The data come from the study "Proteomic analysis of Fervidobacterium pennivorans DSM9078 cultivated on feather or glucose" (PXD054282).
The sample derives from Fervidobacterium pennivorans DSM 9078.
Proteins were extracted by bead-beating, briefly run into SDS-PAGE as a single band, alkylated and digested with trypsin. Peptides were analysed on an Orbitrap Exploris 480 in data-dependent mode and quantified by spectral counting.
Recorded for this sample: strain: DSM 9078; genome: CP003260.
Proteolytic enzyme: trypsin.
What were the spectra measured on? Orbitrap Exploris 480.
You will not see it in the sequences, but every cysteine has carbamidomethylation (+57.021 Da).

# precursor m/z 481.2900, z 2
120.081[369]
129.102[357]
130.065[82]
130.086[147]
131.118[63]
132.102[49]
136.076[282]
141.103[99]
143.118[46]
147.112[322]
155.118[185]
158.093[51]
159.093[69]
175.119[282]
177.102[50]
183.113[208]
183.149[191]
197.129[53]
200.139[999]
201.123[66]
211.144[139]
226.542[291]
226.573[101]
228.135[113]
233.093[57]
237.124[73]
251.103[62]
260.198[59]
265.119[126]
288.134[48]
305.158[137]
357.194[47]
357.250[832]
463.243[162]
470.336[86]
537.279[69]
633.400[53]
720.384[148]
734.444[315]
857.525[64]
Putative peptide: NITYIPIK
ID confidence: 99%
Competing matches: none close
Theoretical neutral mass: 960.5644 Da; Mass error: +1.1 ppm; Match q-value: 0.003; Protein match: Glycosyl transferase group 1 (Ferpe_1110, H9UCG9); Residues: 47-54; Taxon: Fervidobacterium pennivorans; Residues whose order the peaks leave open: N1-I2
Explained peaks:
| m/z | ion |
|---|---|
| 129.102 | y1-H2O |
| 130.086 | y1-NH3 |
| 136.076 | Y immonium |
| 147.112 | y1 |
| 183.149 | int. IP-CO |
| 200.139 | a2 |
| 211.144 | int. IP |
| 228.135 | b2 |
| 237.124 | int. TY-CO |
| 260.198 | y2 |
| 265.119 | int. TY |
| 357.250 | y3 |
| 470.336 | y4 |
| 633.400 | y5 |
| 734.444 | y6 |